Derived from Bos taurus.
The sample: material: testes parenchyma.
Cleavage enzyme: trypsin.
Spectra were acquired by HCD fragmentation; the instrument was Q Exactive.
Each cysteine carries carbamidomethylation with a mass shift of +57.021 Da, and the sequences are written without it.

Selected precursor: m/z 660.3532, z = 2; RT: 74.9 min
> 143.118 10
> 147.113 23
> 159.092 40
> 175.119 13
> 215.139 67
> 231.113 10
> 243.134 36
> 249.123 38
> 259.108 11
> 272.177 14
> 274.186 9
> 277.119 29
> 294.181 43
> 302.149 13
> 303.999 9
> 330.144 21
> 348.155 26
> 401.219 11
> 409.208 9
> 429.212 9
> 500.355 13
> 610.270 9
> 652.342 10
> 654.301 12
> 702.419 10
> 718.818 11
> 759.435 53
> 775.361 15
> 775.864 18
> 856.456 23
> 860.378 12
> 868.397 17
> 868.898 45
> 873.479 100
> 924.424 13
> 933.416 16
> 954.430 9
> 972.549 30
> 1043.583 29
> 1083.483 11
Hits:
* EFAVNGSDLLVR	high
Mods: none | Error: +2.8 ppm | Bonds covered: 8 of 11 | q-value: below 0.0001 | Measured neutral mass: 1318.692 Da | Order taken from the database: E1-F2, S7-D8
Peak identities: y1 at 175.119 | a2 at 249.123 | b2-H2O at 259.108 | y2 at 274.186 | b2 at 277.119 | b3-H2O at 330.144 | b3 at 348.155 | b4-H2O at 429.212 | y4 at 500.355 | y6 at 702.419 | y7 at 759.435 | y8-NH3 at 856.456 | y8 at 873.479 | y9 at 972.549 | y10 at 1043.583